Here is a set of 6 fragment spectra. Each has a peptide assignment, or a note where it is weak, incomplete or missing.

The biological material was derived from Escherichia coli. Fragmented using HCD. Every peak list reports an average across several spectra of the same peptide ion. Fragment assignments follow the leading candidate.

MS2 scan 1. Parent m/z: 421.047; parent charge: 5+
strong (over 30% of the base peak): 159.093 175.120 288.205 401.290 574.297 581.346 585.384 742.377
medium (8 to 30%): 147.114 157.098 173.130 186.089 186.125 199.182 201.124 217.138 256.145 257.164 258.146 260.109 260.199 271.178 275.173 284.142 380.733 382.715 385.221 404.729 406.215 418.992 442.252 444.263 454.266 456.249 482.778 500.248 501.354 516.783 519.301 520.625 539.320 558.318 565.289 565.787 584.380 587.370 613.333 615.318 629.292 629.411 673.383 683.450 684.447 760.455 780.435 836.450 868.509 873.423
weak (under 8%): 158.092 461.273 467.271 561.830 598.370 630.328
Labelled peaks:
y1 +R 175.120
y2 +I 288.205
y3 +I 401.290
y4 +W 587.370
y7 +PSP 868.509
b2 +IS 201.124
b3 +G 258.146
b12+++ 444.263
y1-NH3 158.092
y2-NH3 271.178
b7-NH3++ 385.221
a2 173.130
imm. W 159.093
First choice: ISGRKPFYVGKPSPWIIR
Estimated confidence: confident
PTMs: none; Bond coverage: 8 of 17; Species: Escherichia coli; Order not fixed by the main ion series: I1-S2, R4-K11, S13-P14

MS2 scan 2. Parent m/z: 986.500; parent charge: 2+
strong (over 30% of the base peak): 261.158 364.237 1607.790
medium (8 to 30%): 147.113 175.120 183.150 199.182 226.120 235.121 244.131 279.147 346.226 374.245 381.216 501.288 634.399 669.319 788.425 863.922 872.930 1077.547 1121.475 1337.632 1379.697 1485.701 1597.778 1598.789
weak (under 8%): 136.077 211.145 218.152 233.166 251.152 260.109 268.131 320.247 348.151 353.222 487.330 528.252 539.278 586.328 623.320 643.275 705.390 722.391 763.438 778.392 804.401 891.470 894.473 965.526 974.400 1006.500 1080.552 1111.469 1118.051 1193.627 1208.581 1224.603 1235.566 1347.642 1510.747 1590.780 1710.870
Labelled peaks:
y1 +K 147.113
b3 +IIH 364.237
b7 778.392
b8 +I 891.470
b9 +D 1006.500
b10 +A 1077.547
b10++ 539.278
b11 +M 1208.581
b12 +E 1337.632
b12++ 669.319
b14 +FL 1597.778
b15 +I 1710.870
y2-H2O 244.131
y14-H2O 1590.780
b3-H2O 346.226
a2 199.182
int FLI 374.245
int PMGEI 528.252
int PMGEID 643.275
b14 iso1 1598.789
First choice: IIHPMGEIDAMEFLIN[+0.9840]K
Estimated confidence: confident
PTMs: deamidation on N16; Bond coverage: 10 of 16; Species: Escherichia coli; Order not fixed by the main ion series: I1-H3, P4-E7, F13-L14

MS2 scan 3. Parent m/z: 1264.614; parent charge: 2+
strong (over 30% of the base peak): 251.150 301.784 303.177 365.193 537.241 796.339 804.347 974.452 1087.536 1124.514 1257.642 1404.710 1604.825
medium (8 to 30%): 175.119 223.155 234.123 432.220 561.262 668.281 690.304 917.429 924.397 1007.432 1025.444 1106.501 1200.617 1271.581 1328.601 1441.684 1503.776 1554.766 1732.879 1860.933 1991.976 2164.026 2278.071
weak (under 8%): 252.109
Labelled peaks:
y1 +R 175.119
y2 +Q 303.177
y3 +E 432.220
y4 +E 561.262
y5 +E 690.304
y6 +N 804.347
y7 +I 917.429
y8 +G 974.452
y9 +L 1087.536
y10 +I 1200.617
y11 +G 1257.642
y12 +F 1404.710
y13 +V 1503.776
y14 +T 1604.825
y15 +Q 1732.879
y16 +Q 1860.933
y17 +M 1991.976
y19 +GD 2164.026
y20 +N 2278.071
b2 +IH 251.150
b3 +N 365.193
b5 +GD 537.241
b6 +M 668.281
b7 +Q 796.339
b8 +Q 924.397
b9 +T 1025.444
b10 +V 1124.514
b11 +F 1271.581
b12 +G 1328.601
b13 +I 1441.684
b14 +L 1554.766
b9-H2O 1007.432
b10-H2O 1106.501
a2 223.155
int HN 252.109
First choice: IHNGDMQQTVFGILGINEEEQR
Estimated confidence: confident
PTMs: none; Bond coverage: 19 of 21; Species: Escherichia coli; Order not fixed by the main ion series: I1-H2, G4-D5

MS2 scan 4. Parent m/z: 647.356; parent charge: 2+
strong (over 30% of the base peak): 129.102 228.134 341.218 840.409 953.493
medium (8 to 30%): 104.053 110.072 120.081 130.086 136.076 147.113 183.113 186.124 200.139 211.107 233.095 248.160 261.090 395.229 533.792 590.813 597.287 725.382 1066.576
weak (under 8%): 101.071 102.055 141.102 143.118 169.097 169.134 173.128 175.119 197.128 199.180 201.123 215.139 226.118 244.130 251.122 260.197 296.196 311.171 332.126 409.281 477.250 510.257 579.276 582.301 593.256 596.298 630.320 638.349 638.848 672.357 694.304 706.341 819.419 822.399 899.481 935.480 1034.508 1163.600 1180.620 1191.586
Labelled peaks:
y1 +K 147.113
y2 +T 248.160
y3 +F 395.229
y4 +D 510.257
y5 +S 597.287
y6 +K 725.382
y7 +D 840.409
y8 +I 953.493
y8++ 477.250
y9 +L 1066.576
y9++ 533.792
y10 +N 1180.620
y10++ 590.813
b2 +IN 228.134
b3 +L 341.218
b8 899.481
y1-H2O 129.102
y1-NH3 130.086
y5-H2O 579.276
y7-H2O 822.399
y8-H2O 935.480
y10-NH3 1163.600
y10-NH3++ 582.301
b2-NH3 211.107
a2 200.139
parent-H2O++ 638.349
parent-NH3++ 638.848
int DK 244.130
imm. F 120.081
First choice: INLIDKSDFTK
Estimated confidence: confident
PTMs: none; Bond coverage: 10 of 10; Order not fixed by the main ion series: none

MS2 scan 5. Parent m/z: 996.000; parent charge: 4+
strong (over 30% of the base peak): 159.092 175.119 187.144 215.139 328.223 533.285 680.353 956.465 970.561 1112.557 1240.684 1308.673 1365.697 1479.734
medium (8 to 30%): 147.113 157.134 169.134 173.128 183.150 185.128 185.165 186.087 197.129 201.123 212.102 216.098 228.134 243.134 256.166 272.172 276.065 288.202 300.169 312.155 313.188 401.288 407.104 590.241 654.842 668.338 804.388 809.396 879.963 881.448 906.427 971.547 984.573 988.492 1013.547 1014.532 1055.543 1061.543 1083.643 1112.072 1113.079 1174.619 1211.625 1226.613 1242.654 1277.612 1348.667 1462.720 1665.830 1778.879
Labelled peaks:
y1 +K 147.113
y8 970.561
y9 +L 1083.643
b2 +IT 215.139
b2-H2O 197.129
b3-H2O 312.155
a2 187.144
First choice: ITDEMLMSASETLAQYSPLVLN[+0.9840]GEGM[+15.9949]VLPELKDIQK
Estimated confidence: possible
Close rivals: ITDEMLM[+15.9949]SASETLAQYSPLVLN[+0.9840]GEGMVLPELKDIQK [unlikely]

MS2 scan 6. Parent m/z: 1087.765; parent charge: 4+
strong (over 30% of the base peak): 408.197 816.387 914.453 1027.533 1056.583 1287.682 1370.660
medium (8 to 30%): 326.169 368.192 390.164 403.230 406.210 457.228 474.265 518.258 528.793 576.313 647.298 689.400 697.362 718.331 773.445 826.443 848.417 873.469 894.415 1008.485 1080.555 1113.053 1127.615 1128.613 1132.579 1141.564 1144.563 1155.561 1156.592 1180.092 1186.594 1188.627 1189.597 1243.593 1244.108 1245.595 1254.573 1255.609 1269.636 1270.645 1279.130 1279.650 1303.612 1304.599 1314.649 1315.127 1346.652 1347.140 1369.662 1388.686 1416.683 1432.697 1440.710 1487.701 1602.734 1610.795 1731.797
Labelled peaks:
y3 +LDR 403.230
y4 +D 518.258
y5 +E 647.298
y6 +A 718.331
y7++ +P 408.197
y8 +V 914.453
y9 +I 1027.533
y10 +N 1141.564
y11 +N 1255.609
y12 +N[+0.9840] 1370.660
b4 457.228
b12 1303.612
b13 +L 1416.683
b14 +A 1487.701
b15 +D 1602.734
b17++ +QG 894.415
a13 1388.686
b12 iso1 1304.599
First choice: IVEDMASGLSHYLADQGFDSLQEMVGLAN[+0.9840]NNIVPAEDLDR
Estimated confidence: possible
Close rivals: IVEDMASGLSHYLADQGFDSLQ[+0.9840]EMVGLANNNIVPAEDLDR [unlikely]; IVEDMASGLSHYLADQGFDSLQEMVGLANN[+0.9840]NIVPAEDLDR [unlikely]; IVEDMASGLSHYLADQ[+0.9840]GFDSLQEMVGLANNNIVPAEDLDR [unlikely]
Species: Escherichia coli